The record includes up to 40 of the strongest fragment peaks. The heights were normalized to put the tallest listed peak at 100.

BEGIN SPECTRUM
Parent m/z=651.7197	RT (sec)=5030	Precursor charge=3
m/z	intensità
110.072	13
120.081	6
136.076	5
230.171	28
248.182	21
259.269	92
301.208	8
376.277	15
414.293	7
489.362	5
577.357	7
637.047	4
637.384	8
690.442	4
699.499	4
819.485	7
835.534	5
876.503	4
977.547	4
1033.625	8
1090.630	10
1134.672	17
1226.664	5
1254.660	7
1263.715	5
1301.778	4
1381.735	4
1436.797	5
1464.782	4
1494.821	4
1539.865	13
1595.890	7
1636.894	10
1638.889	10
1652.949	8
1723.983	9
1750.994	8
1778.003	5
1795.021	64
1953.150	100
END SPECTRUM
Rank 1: unassigned
Precursor neutral mass: 1952.137 Da

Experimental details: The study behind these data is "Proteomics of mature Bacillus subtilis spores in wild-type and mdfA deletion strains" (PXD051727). The sample is from Bacillus subtilis PY79. Recorded for this sample: strain: PY79; material: mature spores; extract: high pH reversed-phase peptide fraction; fraction: 6. Cleavage enzyme: trypsin. Measured on Orbitrap Fusion.